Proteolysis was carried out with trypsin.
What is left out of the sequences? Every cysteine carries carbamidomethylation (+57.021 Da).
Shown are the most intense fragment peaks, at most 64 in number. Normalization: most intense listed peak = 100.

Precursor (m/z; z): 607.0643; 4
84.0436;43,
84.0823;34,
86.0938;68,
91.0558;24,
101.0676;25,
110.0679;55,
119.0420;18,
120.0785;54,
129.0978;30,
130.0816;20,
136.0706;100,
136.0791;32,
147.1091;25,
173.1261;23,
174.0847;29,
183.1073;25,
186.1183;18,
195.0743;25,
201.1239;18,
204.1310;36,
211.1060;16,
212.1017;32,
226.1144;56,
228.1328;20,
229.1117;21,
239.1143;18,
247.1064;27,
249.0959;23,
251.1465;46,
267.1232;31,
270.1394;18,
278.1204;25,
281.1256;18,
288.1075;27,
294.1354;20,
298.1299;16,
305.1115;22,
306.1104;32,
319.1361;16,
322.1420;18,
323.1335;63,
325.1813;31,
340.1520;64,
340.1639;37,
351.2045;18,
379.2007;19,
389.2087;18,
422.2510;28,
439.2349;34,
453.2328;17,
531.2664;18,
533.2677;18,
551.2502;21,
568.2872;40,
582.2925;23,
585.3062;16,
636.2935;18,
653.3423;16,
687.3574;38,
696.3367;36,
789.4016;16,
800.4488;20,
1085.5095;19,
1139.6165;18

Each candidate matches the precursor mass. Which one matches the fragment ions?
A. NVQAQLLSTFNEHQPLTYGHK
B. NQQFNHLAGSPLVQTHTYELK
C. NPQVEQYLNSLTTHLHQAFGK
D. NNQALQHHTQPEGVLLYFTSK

Candidate C: NPQVEQYLNSLTTHLHQAFGK. Ion matches (b and y): 1 for A, 2 for B, 12 for C and 1 for D.

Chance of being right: 99%
Identified fragments: imm. E-H2O at 84.0436 | imm. K-NH3 at 84.0823 | imm. L/I at 86.0938 | imm. F at 120.0785 | y1-NH3 at 130.0816 | imm. Y at 136.0791 | y1 at 147.1091 | b2-NH3 at 195.0743 | y2 at 204.1310 | b2 at 212.1017 | b3-H2O at 322.1420 | b3-NH3 at 323.1335 | b3 at 340.1639 | y3 at 351.2045 | y4 at 422.2510 | b4 at 439.2349 | y5-NH3 at 533.2677 | b5-NH3 at 551.2502 | b5 at 568.2872 | int. PQVEQ at 582.2925 | y6 at 687.3574 | b6 at 696.3367 | y7 at 800.4488 | y10 at 1139.6165